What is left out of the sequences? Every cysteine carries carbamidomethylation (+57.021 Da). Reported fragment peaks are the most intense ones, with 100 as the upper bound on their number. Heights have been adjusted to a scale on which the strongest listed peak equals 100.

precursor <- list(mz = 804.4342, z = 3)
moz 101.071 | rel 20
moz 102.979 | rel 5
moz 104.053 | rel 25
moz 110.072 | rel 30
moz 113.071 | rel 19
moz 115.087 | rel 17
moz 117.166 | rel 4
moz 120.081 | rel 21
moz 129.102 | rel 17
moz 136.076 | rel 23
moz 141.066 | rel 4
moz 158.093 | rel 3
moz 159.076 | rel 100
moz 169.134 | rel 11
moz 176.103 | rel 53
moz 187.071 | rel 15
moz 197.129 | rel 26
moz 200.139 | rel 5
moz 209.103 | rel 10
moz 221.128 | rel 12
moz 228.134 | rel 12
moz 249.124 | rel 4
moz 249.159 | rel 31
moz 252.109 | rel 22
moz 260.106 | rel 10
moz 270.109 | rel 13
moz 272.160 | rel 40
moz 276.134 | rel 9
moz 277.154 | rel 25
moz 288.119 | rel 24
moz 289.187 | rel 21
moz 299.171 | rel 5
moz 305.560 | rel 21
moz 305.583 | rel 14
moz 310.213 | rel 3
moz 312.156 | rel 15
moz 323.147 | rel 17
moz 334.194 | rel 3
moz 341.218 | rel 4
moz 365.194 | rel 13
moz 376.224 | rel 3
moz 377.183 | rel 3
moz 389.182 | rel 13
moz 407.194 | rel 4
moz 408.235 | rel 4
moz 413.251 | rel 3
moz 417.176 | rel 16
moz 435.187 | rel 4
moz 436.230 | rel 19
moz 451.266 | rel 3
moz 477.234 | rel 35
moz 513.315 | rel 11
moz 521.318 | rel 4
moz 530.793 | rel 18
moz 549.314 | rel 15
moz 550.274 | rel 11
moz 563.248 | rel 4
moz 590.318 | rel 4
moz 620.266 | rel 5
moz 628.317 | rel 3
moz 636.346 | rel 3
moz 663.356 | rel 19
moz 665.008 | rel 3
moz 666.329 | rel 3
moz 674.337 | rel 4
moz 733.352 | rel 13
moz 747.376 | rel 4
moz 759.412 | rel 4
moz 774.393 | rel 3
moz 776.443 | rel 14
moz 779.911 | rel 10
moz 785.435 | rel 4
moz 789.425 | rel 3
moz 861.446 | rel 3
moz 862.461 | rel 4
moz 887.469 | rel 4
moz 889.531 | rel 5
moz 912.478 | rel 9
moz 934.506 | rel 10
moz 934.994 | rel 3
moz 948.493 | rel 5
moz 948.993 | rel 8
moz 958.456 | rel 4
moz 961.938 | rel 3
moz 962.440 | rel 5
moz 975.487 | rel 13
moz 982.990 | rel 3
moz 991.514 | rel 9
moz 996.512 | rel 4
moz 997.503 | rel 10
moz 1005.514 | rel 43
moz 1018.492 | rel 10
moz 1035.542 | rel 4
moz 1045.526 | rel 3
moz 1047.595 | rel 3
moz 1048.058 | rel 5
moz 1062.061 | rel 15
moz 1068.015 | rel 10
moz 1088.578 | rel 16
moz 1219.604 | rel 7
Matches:
  ADTFQGLKNLMQLNLAHNILR[Deamidated] (firm, 99%)
Mods: citrullination on R21
Monoisotopic mass: 2410.2791 Da
Explained intensity: 58%
Protein: Prolargin (Prelp, Q9JK53)
Position in protein: 210-230
Organism: Mus musculus
Order not fixed by the main ion series: A1-D2, L13-H17
Assignments:
* 159.076 = a2
* 176.103 = y1
* 1005.514 = b18++
* 272.160 = y2-NH3
* 110.072 = imm H
* 104.053 = imm M
* 288.119 = b3
* 252.109 = internal HN
* 120.081 = imm F
* 289.187 = y2
* 101.071 = imm Q
* 436.230 = internal NLAH
* 323.147 = internal AHN
* 1088.578 = b10
* 417.176 = b4-H2O
* 1062.061 = b19++
* 187.071 = b2
* 733.352 = b7
* 365.194 = internal HNI
* 975.487 = b9
* 270.109 = b3-H2O
* 228.134 = internal NL
* 221.128 = internal TF-CO
* 260.106 = internal MQ
* 934.506 = y8-NH3
* 209.103 = internal AH
* 276.134 = internal FQ
* 948.993 = b17++ M+1
* 1219.604 = b11
* 200.139 = internal NL-CO
* 620.266 = b6
* 948.493 = b17++
* 299.171 = internal QGL
* 435.187 = b4
* 407.194 = a4
* 249.124 = internal TF
* 674.337 = b12++
* 996.512 = b18-H2O++
* 958.456 = b9-NH3
* 563.248 = b5
* 341.218 = internal LNL
* 377.183 = internal TFQ
* 861.446 = b8
* 413.251 = internal GLKN
* 1047.595 = y9-NH3
* 158.093 = y1-H2O
* 636.346 = y5-NH3

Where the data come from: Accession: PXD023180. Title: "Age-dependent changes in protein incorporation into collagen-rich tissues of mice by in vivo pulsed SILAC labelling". The sample is from Mus musculus. Recorded for this sample: treatment: pulsed SILAC heavy lysine diet. The digesting enzyme was trypsin. Peptides were fragmented with HCD.